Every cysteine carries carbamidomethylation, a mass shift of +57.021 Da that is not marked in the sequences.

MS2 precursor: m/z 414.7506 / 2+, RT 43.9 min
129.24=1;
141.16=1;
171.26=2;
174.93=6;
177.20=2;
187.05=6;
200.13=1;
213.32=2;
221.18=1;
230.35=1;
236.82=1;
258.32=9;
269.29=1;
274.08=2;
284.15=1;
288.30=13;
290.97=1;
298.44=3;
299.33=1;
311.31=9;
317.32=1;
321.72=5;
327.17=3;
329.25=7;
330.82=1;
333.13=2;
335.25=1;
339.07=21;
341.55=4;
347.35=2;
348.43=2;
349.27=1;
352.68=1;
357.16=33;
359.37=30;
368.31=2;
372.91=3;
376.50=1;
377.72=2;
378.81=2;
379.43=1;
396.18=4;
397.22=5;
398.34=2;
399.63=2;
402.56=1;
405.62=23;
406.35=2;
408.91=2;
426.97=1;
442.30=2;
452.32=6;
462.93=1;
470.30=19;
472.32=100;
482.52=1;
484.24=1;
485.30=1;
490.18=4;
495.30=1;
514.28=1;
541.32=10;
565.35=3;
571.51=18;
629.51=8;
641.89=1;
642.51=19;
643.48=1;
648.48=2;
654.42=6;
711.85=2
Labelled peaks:
b2	187.05
b3	258.32
y2	288.30
y6²⁺	321.72
a4	329.25
b4-H2O	339.07
b4	357.16
y3	359.37
precursor-H2O²⁺	405.62
b5-H2O	452.32
b5	470.30
y4	472.32
b6	541.32
y5	571.51
y6	642.51
y6 isotope	643.48
b7	654.42
Plausible peptides: {"ADAVLALR": 0.99}
Chemical formula: C36H65N11O11
Measured neutral mass: 827.487 Da
Peptide ends: one end was not made by the enzyme
Order not shown by the fragments: A1-D2

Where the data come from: Organism: Oncorhynchus mykiss. The study measures proteome changes in rainbow trout eggs across the oocyte-to-zygote transition using label-free quantification. Eggs from six females were sampled unfertilized and at 50 min, 200 min and 15 h after fertilization. Conditions of this sample: material: egg; extract: 1% SDS lysate, in-gel trypsin digest. Cleaved with trypsin. Fragmentation was carried out by CID, with LTQ Orbitrap Elite as the instrument. The fragment scans are low resolution (about ±0.5 m/z).